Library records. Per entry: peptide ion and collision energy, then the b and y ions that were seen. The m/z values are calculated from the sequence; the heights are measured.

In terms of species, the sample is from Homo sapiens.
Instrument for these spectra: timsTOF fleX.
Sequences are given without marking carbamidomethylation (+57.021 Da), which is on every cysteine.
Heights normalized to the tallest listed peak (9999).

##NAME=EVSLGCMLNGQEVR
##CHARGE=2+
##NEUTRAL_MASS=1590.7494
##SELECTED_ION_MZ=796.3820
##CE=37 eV
|m/e|int|Annotation|
|-----|-----|-----|
|646.286|5668|b6+|
|777.327|2578|b7+|
|946.477|5668|y8+|
|1106.508|3711|y9+|
|1163.530|9999|y10+|
|1363.646|5463|y12+|

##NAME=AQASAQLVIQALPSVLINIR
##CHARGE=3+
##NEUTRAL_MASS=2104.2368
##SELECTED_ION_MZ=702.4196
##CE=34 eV
|m/e|int|Annotation|
|-----|-----|-----|
|882.504|6259|b9+|
|911.567|1028|y8+|
|953.578|4484|y18++|
|1010.563|8412|b10+|
|1024.651|9999|y9+|
|1081.600|1028|b11+|
|1095.688|5605|y10+|

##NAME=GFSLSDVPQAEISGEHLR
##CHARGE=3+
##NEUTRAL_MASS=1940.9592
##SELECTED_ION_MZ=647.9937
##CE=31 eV
|m/e|int|Annotation|
|-----|-----|-----|
|607.272|8622|b6+|
|706.341|9999|b7+|
|869.442|6894|y16++|
|931.452|5346|b9+|
|940.485|6205|y8+|
|1011.522|6723|y9+|
|1139.580|3794|y10+|
|1236.633|7411|y11+|

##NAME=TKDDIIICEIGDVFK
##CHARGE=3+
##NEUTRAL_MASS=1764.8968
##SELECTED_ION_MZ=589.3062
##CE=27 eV
|m/e|int|Annotation|
|-----|-----|-----|
|687.334|3186|b12++|
|959.487|3628|b8+|
|967.455|9999|y8+|
|1080.539|4248|y9+|
|1088.529|2654|b9+|

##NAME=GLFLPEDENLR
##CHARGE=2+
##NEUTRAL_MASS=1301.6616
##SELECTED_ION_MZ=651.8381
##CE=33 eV
|m/e|int|Annotation|
|-----|-----|-----|
|646.315|5790|y5+|
|872.411|5473|y7+|
|985.495|9999|y8+|
|1015.473|5053|b9+|
|1132.563|4316|y9+|

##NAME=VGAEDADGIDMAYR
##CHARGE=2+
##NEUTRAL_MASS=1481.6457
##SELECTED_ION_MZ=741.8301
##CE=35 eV
|m/e|int|Annotation|
|-----|-----|-----|
|940.419|9999|y8+|
|943.400|5800|b10+|
|1011.456|6049|y9+|
|1074.441|3210|b11+|
|1126.483|5063|y10+|

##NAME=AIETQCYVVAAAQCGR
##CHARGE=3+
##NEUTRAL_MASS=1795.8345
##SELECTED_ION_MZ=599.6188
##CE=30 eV
|m/e|int|Annotation|
|-----|-----|-----|
|742.343|1694|y13++|
|866.371|2033|b7+|
|931.478|2541|y9+|
|965.440|3559|b8+|
|1064.508|9999|b9+|

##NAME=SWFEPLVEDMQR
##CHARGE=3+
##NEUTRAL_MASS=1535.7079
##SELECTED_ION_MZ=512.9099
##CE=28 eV
|m/e|int|Annotation|
|-----|-----|-----|
|678.288|9999|y5+|
|777.356|3698|y6+|
|859.435|2876|b7+|
|890.440|6440|y7+|
|987.493|6987|y8+|

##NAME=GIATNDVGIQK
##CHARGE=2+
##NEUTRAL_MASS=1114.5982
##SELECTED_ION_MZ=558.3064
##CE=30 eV
|m/e|int|Annotation|
|-----|-----|-----|
|671.336|4838|b7+|
|773.415|2365|y7+|
|841.441|2580|b9+|
|874.463|4624|y8+|
|945.500|9999|y9+|

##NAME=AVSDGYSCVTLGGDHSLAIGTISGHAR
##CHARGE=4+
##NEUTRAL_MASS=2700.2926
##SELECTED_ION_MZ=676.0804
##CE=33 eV
|m/e|int|Annotation|
|-----|-----|-----|
|527.268|8139|y5+|
|774.898|2673|y16++|
|881.963|6044|y18++|
|911.506|9999|y9+|
|931.498|8373|y19++|
|939.388|1395|b9+|
|952.446|5698|b19++|
|982.543|1395|y10+|
|1011.513|6044|y20++|
|1040.435|2907|b10+|
|1055.029|6625|y21++|
|1095.627|1279|y11+|
|1136.561|5346|y22++|

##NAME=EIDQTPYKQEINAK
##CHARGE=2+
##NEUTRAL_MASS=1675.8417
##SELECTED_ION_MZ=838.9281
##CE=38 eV
|m/e|int|Annotation|
|-----|-----|-----|
|830.473|9999|y7+|
|847.383|1639|b7+|
|993.536|901|y8+|
|1090.589|3852|y9+|
|1232.579|4753|b10+|

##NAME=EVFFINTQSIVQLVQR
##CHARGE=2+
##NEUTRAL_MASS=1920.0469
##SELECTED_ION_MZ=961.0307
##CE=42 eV
|m/e|int|Annotation|
|-----|-----|-----|
|851.430|1892|b7+|
|855.541|1351|y7+|
|942.573|4865|y8+|
|979.488|5673|b8+|
|1066.520|6757|b9+|
|1070.632|9999|y9+|
|1171.679|2837|y10+|
|1179.604|6215|b10+|

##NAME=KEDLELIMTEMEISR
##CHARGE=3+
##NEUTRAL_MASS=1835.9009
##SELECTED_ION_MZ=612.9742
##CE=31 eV
|m/e|int|Annotation|
|-----|-----|-----|
|841.467|9359|b7+|
|865.408|2127|y7+|
|972.507|8935|b8+|
|996.449|9999|y8+|
|1073.555|6381|b9+|
|1109.533|5956|y9+|